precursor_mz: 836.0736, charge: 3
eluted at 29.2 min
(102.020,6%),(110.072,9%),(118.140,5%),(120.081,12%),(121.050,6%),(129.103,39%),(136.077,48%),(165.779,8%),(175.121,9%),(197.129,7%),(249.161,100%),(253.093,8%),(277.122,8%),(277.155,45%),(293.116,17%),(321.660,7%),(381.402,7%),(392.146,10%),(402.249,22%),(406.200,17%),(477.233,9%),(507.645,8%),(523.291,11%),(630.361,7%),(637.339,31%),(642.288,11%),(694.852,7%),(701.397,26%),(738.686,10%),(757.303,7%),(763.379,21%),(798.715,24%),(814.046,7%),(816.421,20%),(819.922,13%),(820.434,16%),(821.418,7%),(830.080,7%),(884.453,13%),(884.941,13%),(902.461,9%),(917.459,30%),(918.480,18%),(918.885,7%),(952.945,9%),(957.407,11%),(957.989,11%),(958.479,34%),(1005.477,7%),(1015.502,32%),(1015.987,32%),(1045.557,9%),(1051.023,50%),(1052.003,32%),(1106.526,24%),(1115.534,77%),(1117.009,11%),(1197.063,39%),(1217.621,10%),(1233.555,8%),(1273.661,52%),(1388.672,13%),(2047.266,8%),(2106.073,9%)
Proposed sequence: IYEADFEIHDPMKTDALDVAGR (99%)
Mods: none
Formula: C110H168N28O37S
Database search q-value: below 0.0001
Protein: Alpha/beta hydrolase (C3Y92_16170, A0A4V0YR61)
Fragment ions: 175.121 [y1], 402.249 [y4], 630.361 [y6], 701.397 [y7], 816.421 [y8], 917.459 [y9], 1045.557 [y10], 523.291 [y10++], 1273.661 [y12], 637.339 [y12++], 1388.672 [y13], 694.852 [y13++], 763.379 [y14++], 819.922 [y15++], 884.453 [y16++], 957.989 [y17++], 1015.502 [y18++], 1051.023 [y19++], 1115.534 [y20++], 1197.063 [y21++], 277.155 [b2], 406.200 [b3], 477.233 [b4], 1233.555 [b10], 1106.526 [y20-H2O++], 249.161 [a2], 830.080 [prec-H2O+++], 253.093 [int HD], 277.122 [int FE], 293.116 [int YE], 392.146 [int DFE], 110.072 [imm(H)], 120.081 [imm(F)], 136.077 [imm(Y)]

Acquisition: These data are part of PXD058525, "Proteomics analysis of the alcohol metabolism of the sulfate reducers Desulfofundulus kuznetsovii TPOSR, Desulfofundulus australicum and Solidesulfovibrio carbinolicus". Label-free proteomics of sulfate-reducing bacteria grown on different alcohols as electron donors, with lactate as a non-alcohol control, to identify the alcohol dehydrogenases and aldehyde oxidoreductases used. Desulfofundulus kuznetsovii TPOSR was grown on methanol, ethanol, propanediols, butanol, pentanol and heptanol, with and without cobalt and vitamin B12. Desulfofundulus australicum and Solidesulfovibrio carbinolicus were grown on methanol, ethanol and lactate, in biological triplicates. Sample details: material: cells; genotype: wild type; treatment: electron donor: ethanol; dose: 20 mM; medium: sulfate basal medium with cobalt and vitamin B12; time: mid-exponential phase. The protease used was trypsin. Fragment spectra were generated by HCD and measured on Orbitrap Exploris 480.